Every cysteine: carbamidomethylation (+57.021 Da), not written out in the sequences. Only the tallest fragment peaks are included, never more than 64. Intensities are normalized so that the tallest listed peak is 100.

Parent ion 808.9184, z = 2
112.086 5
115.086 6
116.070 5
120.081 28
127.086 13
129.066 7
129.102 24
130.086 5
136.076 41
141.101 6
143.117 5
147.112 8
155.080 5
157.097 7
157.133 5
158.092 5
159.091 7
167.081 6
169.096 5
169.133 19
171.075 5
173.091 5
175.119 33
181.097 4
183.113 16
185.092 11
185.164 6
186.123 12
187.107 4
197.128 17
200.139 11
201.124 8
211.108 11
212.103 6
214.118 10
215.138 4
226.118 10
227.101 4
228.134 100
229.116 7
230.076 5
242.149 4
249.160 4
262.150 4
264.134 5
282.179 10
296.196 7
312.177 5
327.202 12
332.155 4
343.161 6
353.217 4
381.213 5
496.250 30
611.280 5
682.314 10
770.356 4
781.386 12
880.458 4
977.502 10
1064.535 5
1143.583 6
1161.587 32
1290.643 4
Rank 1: LNVEPSPVVADFSSR
Conf.: 0.99
Competing matches: none
Mods: none | Elemental formula: C71H113N19O24 | Explained intensity: 65% | Residues whose order the peaks leave open: L1-N2, F12-S13
Ion assignments: 175.119 (y1), 262.150 (y2), 496.250 (y4), 611.280 (y5), 682.314 (y6), 781.386 (y7), 880.458 (y8), 977.502 (y9), 1064.535 (y10), 1161.587 (y11), 228.134 (b2), 327.202 (b3), 158.092 (y1-NH3), 332.155 (y3-NH3), 1143.583 (y11-H2O), 211.108 (b2-NH3), 200.139 (a2), 157.097 (PS-CO internal), 167.081 (PS-H2O internal), 169.133 (PV-CO internal), 185.092 (PS internal), 186.123 (NV-CO internal), 197.128 (PV internal), 201.124 (VE-CO internal), 214.118 (NV internal), 227.101 (EP internal), 229.116 (VE internal), 296.196 (PVV internal), 343.161 (NVE internal), 381.213 (PSPV internal), 112.086 (imm(R-NH3)), 120.081 (imm(F))

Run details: Digestion enzyme: trypsin. Ions fragmented via HCD.